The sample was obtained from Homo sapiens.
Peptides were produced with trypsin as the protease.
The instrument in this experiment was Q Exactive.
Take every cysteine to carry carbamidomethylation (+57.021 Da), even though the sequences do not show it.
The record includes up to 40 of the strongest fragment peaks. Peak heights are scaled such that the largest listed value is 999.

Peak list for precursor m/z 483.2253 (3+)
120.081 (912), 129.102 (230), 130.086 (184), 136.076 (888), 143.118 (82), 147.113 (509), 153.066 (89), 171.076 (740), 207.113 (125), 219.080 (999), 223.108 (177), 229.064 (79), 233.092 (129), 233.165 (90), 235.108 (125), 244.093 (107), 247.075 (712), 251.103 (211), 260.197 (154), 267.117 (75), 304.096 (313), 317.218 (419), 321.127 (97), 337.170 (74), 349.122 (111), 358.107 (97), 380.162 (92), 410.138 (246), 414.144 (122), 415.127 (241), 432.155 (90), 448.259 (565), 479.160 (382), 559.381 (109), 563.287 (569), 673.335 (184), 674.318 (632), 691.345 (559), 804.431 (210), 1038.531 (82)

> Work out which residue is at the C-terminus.
K, that is, lysine.

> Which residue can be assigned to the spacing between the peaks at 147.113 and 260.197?
The interval measures 113.084 and matches leucine or isoleucine (L/I), residue mass 113.084.

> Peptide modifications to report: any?
Nope.

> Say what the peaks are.
y1 +K 147.11
y2 +L 260.20
y3 +G 317.22
y4 +M 448.26
y5 +D 563.29
y6 +Q 691.35
y7 +L 804.43
y9 +SF 1038.53
b2 +DM 247.08
b3 +Y 410.14
y1-H2O 129.10
y1-NH3 130.09
y6-H2O 673.34
y6-NH3 674.32
y6-H2O++ 337.17
b2-H2O 229.06
b4-H2O 479.16
a2 219.08
SF-CO internal 207.11
YS-CO internal 223.11
YS-H2O internal 233.09
SF internal 235.11
QD internal 244.09
YS internal 251.10
DMG internal 304.10
QDMG internal 432.16
imm. F 120.08
imm. Y 136.08

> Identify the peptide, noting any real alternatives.
- DMYSFLQDMGLK	firm, 99%

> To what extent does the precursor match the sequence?
Theory gives m/z 483.2247; the error is then +1.2 ppm.